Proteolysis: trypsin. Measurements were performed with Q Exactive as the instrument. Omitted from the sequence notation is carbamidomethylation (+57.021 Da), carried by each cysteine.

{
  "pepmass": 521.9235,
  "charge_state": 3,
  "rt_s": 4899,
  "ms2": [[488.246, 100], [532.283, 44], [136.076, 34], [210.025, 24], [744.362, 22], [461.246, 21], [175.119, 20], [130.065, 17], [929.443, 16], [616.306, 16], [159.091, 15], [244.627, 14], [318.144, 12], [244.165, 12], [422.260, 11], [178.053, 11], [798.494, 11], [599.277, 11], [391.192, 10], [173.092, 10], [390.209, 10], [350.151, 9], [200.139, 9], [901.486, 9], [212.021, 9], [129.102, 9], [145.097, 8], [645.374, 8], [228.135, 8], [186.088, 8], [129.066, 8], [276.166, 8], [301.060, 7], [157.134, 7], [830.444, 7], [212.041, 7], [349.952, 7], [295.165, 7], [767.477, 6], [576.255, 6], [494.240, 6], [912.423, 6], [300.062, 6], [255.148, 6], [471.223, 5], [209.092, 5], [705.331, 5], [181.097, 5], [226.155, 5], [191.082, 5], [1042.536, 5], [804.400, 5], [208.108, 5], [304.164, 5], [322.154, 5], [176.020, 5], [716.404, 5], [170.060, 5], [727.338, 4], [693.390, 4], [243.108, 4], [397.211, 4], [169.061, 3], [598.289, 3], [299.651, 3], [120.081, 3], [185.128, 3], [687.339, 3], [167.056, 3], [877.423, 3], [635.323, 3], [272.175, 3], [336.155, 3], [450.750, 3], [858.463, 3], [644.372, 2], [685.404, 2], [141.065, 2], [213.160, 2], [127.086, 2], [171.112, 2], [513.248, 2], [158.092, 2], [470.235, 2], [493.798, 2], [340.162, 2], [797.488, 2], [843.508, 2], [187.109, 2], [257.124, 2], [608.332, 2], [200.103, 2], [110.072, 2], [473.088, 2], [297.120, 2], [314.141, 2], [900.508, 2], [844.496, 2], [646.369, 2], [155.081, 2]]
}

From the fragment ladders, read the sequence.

Given a precursor m/z of 521.9235 and a charge of 3+, the neutral mass equals 1562.749 Da.

y fragments, read from the C-terminus, starting with one water and one proton (19.018):
y1 175.119: +156.101 = R
y2 304.164: +129.045 = E
y3 391.192: +87.028 = S
y4 488.246: +97.054 = P
y5 616.306: +128.060 = Q
y6 687.339: +71.033 = A
y7 744.362: +57.023 = G
y9 929.443: +185.081 = tentatively A + N, or G + Q, order unknown
y10 1042.536: +113.093 = L/I
MH+ minus the last y ion: 521.22 = a gap that this step does not resolve

For the b series, read from the N-terminus and start from a proton (1.007):
b2 173.092: +172.085 = tentatively A + T, order unknown
b3 336.155: +163.063 = Y
b5 635.323: +299.168 = tentatively L/I + W, order unknown
b 877.423: +242.100 = tentatively N + Q, order unknown

Given the precursor mass, the b ion at 336.155 and the y ion at 1042.536 break bonds that are 186.07 apart: W

Result: [gap 172.085]YWL[gap 185.081]GAQPSER, incomplete where a mass is shown. L is written for L/I.

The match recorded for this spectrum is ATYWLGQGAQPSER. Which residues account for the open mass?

Gap 172.085 -> AT (172.085)
Gap 185.081 -> GQ (185.080)
Its calculated mass is 1562.748 Da, and the precursor gives 1562.749.

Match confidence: near certain
Fragment ions: {"int(GA)": 129.066, "imm Y": 136.076, "a(2)": 145.097, "b(2)-H2O": 155.081, "y(1)-NH3": 158.092, "imm W": 159.091, "int(LG)": 171.112, "b(2)": 173.092, "y(1)": 175.119, "int(GQ)": 186.088, "int(AQ)": 200.103, "int(GQG)": 243.108, "y(4)++": 244.627, "int(QGA)": 257.124, "y(5)-H2O++": 299.651, "y(2)": 304.164, "b(3)-H2O": 318.144, "int(YW-CO)": 322.154, "b(3)": 336.155, "int(YW)": 350.151, "y(3)": 391.192, "y(4)-H2O": 470.235, "y(4)-NH3": 471.223, "y(4)": 488.246, "y(10)-NH3++": 513.248, "y(5)-H2O": 598.289, "y(5)-NH3": 599.277, "y(5)": 616.306, "b(5)": 635.323, "y(6)": 687.339, "y(7)-NH3": 727.338, "y(7)": 744.362, "b(8)": 877.423, "y(9)-NH3": 912.423, "y(9)": 929.443, "y(10)": 1042.536}